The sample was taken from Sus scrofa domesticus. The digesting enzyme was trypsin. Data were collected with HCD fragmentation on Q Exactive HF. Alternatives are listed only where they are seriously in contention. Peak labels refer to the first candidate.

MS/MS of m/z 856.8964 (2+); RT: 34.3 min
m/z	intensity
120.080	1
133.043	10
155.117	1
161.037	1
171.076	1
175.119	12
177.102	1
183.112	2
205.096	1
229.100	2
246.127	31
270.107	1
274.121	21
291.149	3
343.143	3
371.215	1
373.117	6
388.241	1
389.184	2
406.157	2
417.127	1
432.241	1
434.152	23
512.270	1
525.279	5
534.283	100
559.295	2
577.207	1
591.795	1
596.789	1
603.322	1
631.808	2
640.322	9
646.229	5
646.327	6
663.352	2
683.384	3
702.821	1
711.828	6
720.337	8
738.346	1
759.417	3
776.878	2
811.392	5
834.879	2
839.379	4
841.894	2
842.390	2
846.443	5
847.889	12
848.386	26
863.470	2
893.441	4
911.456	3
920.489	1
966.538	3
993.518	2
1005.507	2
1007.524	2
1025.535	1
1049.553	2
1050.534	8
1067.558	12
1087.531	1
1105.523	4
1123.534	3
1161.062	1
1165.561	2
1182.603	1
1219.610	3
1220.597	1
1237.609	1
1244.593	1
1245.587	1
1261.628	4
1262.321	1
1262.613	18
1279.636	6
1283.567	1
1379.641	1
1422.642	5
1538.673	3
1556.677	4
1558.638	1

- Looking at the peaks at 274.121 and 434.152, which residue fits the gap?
  The interval measures 160.031 and matches cysteine (C) with carbamidomethylation, residue mass 160.031.

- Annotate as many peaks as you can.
  175.119 [y1+] | 388.241 [y3+] | 663.352 [y6+] | 863.470 [y8+] | 432.241 [y8++] | 1067.558 [y10+] | 534.283 [y10++] | 591.795 [y11++] | 1279.636 [y12+] | 640.322 [y12++] | 720.337 [y13++] | 776.878 [y14++] | 274.121 [b2+] | 434.152 [b3+] | 646.229 [b5+] | 1538.673 [b14+] | 371.215 [y3-NH3+] | 559.295 [y5-NH3+] | 646.327 [y6-NH3+] | 759.417 [y7-NH3+] | 846.443 [y8-NH3+] | 993.518 [y9-NH3+] | 1049.553 [y10-H2O+] | 1050.534 [y10-NH3+] | 525.279 [y10-H2O++] | 1165.561 [y11-NH3+] | 1261.628 [y12-H2O+] | 1262.613 [y12-NH3+] | 631.808 [y12-NH3++] | 1422.642 [y13-NH3+] | 711.828 [y13-NH3++] | 133.043 [a1+] | 246.127 [a2+] | 406.157 [a3+] | 847.889 [p-H2O++] | 848.386 [p-NH3++] | 177.102 [GF-CO internal] | 205.096 [GF internal] | 270.107 [PDG internal] | 373.117 [C(+57.02)PD internal] | 120.080 [Imm-F]

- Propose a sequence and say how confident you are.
  C(+57.02)LC(+57.02)PDGFSLSSTGRR, very high

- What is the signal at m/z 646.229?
  m/z 646.229 represents b5+, namely the first 5 residues (CLCPD), charge 1+.

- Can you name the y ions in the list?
  y1, y3, y6, y8, y10, y11, y12, y13 and y14.